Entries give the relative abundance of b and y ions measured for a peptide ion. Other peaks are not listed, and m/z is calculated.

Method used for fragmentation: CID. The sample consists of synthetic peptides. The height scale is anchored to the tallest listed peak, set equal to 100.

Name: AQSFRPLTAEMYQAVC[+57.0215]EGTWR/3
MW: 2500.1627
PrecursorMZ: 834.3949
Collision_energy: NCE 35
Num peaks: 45
361.198 18 y2
404.674 1 y6++
451.248 1 b8++
454.208 2 y7++
462.246 22 y3
486.767 1 b9++
489.727 1 y8++
519.267 38 y4
551.288 6 b10++
553.756 7 y9++
590.305 8 b5
616.808 18 b11++
635.288 8 y10++
648.310 22 y5
687.357 2 b6
698.340 27 b12++
700.808 6 y11++
762.369 49 b13++
765.329 6 y12++
797.888 100 b14++
800.441 7 b7
800.848 5 y13++
808.341 82 y6
847.422 33 b15++
901.489 4 b8
907.409 42 y7
927.437 29 b16++
956.440 3 y16++
972.526 4 b9
978.446 36 y8
991.959 57 b17++
1020.469 43 b18++
1034.491 3 y17++
1070.993 44 b19++
1101.569 8 b10
1106.505 14 y9
1108.025 9 y18++
1151.541 6 y19++
1164.033 25 b20++
1232.609 9 b11
1269.568 5 y10
1395.673 6 b12
1400.609 1 y11
1523.731 1 b13
1594.768 2 b14

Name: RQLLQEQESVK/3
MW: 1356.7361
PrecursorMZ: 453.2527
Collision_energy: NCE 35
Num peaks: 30
143.087 1 b2++
147.113 15 y1
167.110 1 y3++
199.629 6 b3++
231.632 2 y4++
246.181 6 y2
256.171 55 b4++
285.167 11 b2
295.661 4 y5++
320.200 93 b5++
333.213 14 y3
360.182 14 y6++
384.722 69 b6++
398.251 100 b3
424.211 59 y7++
448.751 3 b7++
462.256 27 y4
480.753 9 y8++
511.335 80 b4
513.272 17 b8++
537.295 44 y9++
556.788 8 b9++
590.314 39 y5
601.325 5 y10++
606.323 23 b10++
639.394 21 b5
719.357 88 y6
768.436 4 b6
847.416 33 y7
896.495 1 b7

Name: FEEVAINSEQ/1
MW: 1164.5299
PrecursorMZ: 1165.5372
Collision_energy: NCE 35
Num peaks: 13
406.161 8 b3
477.194 16 y4
505.229 8 b4
576.266 26 b5
590.278 41 y5
661.315 62 y6
689.350 83 b6
760.384 31 y7
803.393 27 b7
889.426 47 y8
890.425 40 b8
1018.469 8 y9
1019.468 100 b9

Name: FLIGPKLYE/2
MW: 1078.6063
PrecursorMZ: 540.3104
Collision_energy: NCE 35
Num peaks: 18
261.160 68 b2
276.655 4 y4++
311.124 23 y2
325.181 3 y5++
328.710 9 b6++
374.244 13 b3
385.252 1 b7++
410.234 19 y7++
424.208 10 y3
431.265 13 b4
466.776 26 y8++
528.318 9 b5
649.356 37 y5
656.413 17 b6
706.377 74 y6
769.497 10 b7
819.461 100 y7
932.560 55 b8

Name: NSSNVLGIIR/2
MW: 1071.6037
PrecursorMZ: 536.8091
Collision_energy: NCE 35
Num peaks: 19
175.119 8 y1
202.082 21 b2
288.203 44 y2
289.114 9 b3
401.287 10 y3
403.157 6 b4
436.272 3 y8++
458.309 82 y4
479.788 11 y9++
502.226 44 b5
571.393 100 y5
615.310 23 b6
670.461 23 y6
672.331 3 b7
784.504 44 y7
785.415 37 b8
871.536 52 y8
898.499 10 b9
958.568 1 y9

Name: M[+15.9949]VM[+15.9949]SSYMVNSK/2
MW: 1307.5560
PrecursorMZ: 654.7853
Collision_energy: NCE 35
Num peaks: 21
234.145 9 y2
247.111 21 b2
348.188 48 y3
371.184 1 y6++
394.146 27 b3
447.256 31 y4
458.216 2 y8++
481.179 12 b4
531.733 22 y9++
568.211 12 b5
578.297 34 y5
731.274 9 b6
741.360 42 y6
828.392 27 y7
862.314 19 b7
915.424 76 y8
961.383 30 b8
1062.459 100 y9
1075.426 11 b9
1161.528 5 y10
1162.458 9 b10

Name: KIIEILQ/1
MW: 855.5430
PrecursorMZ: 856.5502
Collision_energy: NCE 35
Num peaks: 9
260.160 1 y2
355.270 6 b3
373.245 1 y3
484.313 9 b4
502.287 2 y4
597.397 48 b5
615.371 4 y5
710.481 100 b6
728.455 3 y6

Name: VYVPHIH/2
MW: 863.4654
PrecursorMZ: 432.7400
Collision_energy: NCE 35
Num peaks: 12
156.077 1 y1
252.140 1 y4++
263.139 69 b2
269.161 2 y2
301.674 8 y5++
362.207 31 b3
383.206 4 y6++
406.220 5 y3
503.272 100 y4
602.341 63 y5
709.403 2 b6
765.404 5 y6

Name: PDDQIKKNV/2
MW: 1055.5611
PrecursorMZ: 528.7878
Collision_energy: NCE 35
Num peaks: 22
213.087 27 b2
232.129 10 y2
244.663 17 y4++
301.205 1 y5++
328.114 27 b3
349.179 2 b6++
360.224 13 y3
365.235 4 y6++
413.227 19 b7++
422.748 82 y7++
456.173 26 b4
470.248 100 b8++
480.261 58 y8++
488.319 23 y4
569.257 16 b5
601.403 14 y5
697.352 14 b6
729.462 12 y6
825.446 20 b7
844.489 18 y7
939.489 2 b8
959.516 4 y8

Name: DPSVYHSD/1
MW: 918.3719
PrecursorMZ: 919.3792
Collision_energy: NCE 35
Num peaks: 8
358.136 5 y3
521.199 8 y4
562.251 3 b5
620.267 3 y5
699.310 15 b6
707.299 8 y6
786.342 25 b7
804.352 100 y7

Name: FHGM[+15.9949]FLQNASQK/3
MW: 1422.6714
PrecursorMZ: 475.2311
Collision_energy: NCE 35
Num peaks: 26
147.113 2 y1
274.145 6 y5++
275.171 2 y2
285.135 2 b2
318.634 2 b5++
338.175 22 y6++
362.203 33 y3
375.176 100 b6++
394.717 17 y7++
433.241 18 y4
439.205 78 b7++
468.251 15 y8++
489.191 3 b4
496.226 13 b8++
531.745 28 b9++
547.283 67 y5
570.279 2 y10++
575.261 12 b10++
636.260 23 b5
638.809 17 y11++
639.290 18 b11++
675.342 95 y6
749.344 13 b6
788.426 8 y7
877.403 5 b7
935.495 4 y8

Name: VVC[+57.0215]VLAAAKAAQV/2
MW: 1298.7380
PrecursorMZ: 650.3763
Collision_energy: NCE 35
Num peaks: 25
246.145 8 y2
317.182 2 y3
359.175 3 b3
388.219 4 y4
458.243 4 b4
492.289 5 b10++
516.314 22 y5
527.807 24 b11++
551.308 7 y11++
571.327 12 b5
587.351 18 y6
591.837 100 b12++
600.842 2 y12++
642.364 5 b6
658.388 11 y7
713.401 21 b7
729.425 16 y8
784.439 30 b8
842.509 8 y9
912.534 8 b9
941.578 3 y10
983.571 14 b10
1054.608 38 b11
1101.609 2 y11
1182.666 1 b12